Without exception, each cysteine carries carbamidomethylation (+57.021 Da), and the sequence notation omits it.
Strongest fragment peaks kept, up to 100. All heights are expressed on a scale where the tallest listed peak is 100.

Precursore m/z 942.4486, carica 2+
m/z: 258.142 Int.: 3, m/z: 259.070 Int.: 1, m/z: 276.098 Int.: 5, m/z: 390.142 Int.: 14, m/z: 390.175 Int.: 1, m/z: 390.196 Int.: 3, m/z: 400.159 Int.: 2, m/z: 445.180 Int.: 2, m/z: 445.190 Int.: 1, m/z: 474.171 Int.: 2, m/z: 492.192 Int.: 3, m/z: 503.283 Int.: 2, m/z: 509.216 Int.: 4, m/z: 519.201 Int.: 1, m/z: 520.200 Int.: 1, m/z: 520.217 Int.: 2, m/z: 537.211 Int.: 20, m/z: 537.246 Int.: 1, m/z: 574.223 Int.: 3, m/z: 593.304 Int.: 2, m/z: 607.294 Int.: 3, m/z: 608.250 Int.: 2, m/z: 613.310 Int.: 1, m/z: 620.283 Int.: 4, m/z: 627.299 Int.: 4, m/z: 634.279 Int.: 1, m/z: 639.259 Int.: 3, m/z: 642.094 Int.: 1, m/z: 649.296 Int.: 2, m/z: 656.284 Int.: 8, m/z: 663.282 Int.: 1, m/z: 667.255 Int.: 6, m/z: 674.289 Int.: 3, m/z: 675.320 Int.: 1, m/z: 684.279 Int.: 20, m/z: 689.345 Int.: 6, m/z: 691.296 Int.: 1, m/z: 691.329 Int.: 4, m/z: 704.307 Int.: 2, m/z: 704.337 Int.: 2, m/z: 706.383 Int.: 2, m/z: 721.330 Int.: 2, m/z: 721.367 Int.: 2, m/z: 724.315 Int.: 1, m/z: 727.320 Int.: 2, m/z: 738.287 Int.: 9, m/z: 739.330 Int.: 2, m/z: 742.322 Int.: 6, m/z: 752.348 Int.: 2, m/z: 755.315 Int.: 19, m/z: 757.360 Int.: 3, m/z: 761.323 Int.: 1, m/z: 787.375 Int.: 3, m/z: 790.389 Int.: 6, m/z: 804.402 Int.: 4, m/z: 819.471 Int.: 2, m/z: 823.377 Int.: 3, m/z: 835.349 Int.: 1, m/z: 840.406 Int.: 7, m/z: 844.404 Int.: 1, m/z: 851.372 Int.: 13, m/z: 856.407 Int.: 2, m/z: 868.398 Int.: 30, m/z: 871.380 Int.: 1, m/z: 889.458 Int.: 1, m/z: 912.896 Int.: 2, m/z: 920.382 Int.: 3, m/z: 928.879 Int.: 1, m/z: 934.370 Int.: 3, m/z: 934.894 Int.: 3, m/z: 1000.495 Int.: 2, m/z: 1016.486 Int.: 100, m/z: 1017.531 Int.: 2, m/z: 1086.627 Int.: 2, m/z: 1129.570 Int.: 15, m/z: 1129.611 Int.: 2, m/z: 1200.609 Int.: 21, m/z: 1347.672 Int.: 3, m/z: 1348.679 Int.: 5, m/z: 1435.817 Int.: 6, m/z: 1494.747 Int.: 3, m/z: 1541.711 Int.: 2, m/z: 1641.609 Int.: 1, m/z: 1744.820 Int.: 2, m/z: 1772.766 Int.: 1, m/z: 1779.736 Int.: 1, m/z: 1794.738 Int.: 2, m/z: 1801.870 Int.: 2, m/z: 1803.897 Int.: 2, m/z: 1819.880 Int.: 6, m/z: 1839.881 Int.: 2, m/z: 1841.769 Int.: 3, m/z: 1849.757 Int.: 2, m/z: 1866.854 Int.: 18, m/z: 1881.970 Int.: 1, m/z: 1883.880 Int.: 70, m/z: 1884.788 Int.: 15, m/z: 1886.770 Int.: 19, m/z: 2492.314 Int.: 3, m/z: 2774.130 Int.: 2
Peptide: M(ox)QNFFALPETGEIDQK [0.99]
Elemental formula: C83H126N20O28S
Theoretical neutral mass: 1882.8771 Da
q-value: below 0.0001
Source protein: 72 kDa type IV collagenase (LOC109047573, A0A9Q9YAJ0)
Position in protein: 77-92
Stretches of unproven order: M1-Q2, P8-E9, G11-E12, D14-K16
Assignments:
| m/z | ion |
|---|---|
| 258.142 | y2-NH3 |
| 259.070 | b2-NH3 |
| 276.098 | b2 |
| 390.142 | b3 |
| 390.175 | QNF internal |
| 390.196 | y3 |
| 503.283 | y4 |
| 509.216 | a4 |
| 519.201 | b4-H2O |
| 537.211 | b4 |
| 537.246 | QNFF internal |
| 620.283 | b5-CH4SO |
| 627.299 | PETGEI internal |
| 656.284 | a5 |
| 667.255 | b5-NH3 |
| 684.279 | b5 |
| 689.345 | y6 |
| 727.320 | a6 |
| 738.287 | b6-NH3 |
| 755.315 | b6 |
| 790.389 | y7 |
| 804.402 | b7-CH4SO |
| 840.406 | a7 |
| 851.372 | b7-NH3 |
| 868.398 | b7 |
| 1016.486 | y9 |
| 1129.570 | y10 |
| 1200.609 | y11 |
| 1347.672 | y12 |
| 1348.679 | y12 13C |
| 1494.747 | y13 |
| 1883.880 | p |

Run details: Digestion was done with trypsin. The instrument in this experiment was timsTOF Pro.